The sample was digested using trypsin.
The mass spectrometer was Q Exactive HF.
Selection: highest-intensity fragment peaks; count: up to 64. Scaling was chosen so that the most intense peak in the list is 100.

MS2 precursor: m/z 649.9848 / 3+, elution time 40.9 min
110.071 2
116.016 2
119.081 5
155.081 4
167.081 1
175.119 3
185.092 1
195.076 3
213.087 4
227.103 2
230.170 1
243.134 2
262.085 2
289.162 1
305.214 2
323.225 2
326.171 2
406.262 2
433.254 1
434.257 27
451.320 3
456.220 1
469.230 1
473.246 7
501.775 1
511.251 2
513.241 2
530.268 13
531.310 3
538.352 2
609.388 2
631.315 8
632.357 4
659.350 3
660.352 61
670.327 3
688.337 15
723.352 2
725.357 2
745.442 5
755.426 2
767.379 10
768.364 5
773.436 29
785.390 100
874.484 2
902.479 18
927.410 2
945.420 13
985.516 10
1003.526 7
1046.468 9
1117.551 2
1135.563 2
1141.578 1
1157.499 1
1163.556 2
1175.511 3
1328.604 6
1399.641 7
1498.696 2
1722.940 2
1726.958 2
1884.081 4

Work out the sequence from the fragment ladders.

At charge 3+, a precursor m/z of 649.9848 gives a neutral mass of 1946.933 Da.

The y series is read from the C-terminus and starts from water plus a proton (19.018):
y1 175.119: +156.101 = R
y? 289.162: +114.043 = a gap consistent with N, or G + G
y? 473.246: +184.084 = tentatively P + S, order unknown
y? 530.268: +57.022 = G
y? 631.315: +101.047 = T
y? 688.337: +57.022 = G
y? 785.390: +97.053 = P
y? 945.420: +160.030 = C(+57.02)
y? 1046.468: +101.048 = T
y? 1175.511: +129.043 = E
Delta mass, final y ion to intact peptide (MH+): 772.43 = a gap (residues unknown)

b ions, from the N-terminus, starting at a proton (1.007):
b1 434.257: +433.250 = E with the terminal +304.21
b2 531.310: +97.053 = P
b3 660.352: +129.042 = E
b4 773.436: +113.084 = L/I
b5 902.479: +129.043 = E
b6 1003.526: +101.047 = T
b7 1163.556: +160.030 = C(+57.02)

From these steps alone: (+304.21)-EPELETC(+57.02)PGTG{184.084}{114.043}R. L = Leu or Ile.

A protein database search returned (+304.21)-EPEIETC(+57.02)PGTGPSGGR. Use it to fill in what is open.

184.084: PS, 184.085 by calculation
114.043: GG, 114.043 by calculation
Calculated mass 1946.933 Da; observed 1946.933 Da.

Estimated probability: 0.99
Interpreted peaks: 785.390 is y9+, 660.352 is b3+, 773.436 is b4+, 434.257 is b1+, 902.479 is b5+, 688.337 is y8+, 530.268 is y6+, 945.420 is y10+, 767.379 is y9-H2O+, 985.516 is b6-H2O+, 1046.468 is y11+, 631.315 is y7+, 1003.526 is b6+, 473.246 is y5+, 745.442 is a4+, 768.364 is y9-NH3+, 632.357 is a3+, 155.081 is PG internal, 175.119 is y1+, 1175.511 is y12+, 531.310 is b2+, 670.327 is y8-H2O+, 305.214 is tag ion, 227.103 is PE internal, 243.134 is EI internal, 1135.563 is a7+, 1163.556 is b7+, 755.426 is b4-H2O+, 927.410 is y10-H2O+, 406.262 is a1+, 513.241 is y6-NH3+, 874.484 is a5+, 262.085 is TC(+57.02) internal, 469.230 is PEIE internal, 167.081 is PS-H2O internal, 289.162 is y3+, 185.092 is PS internal, 456.220 is y5-NH3+, 1157.499 is y12-H2O+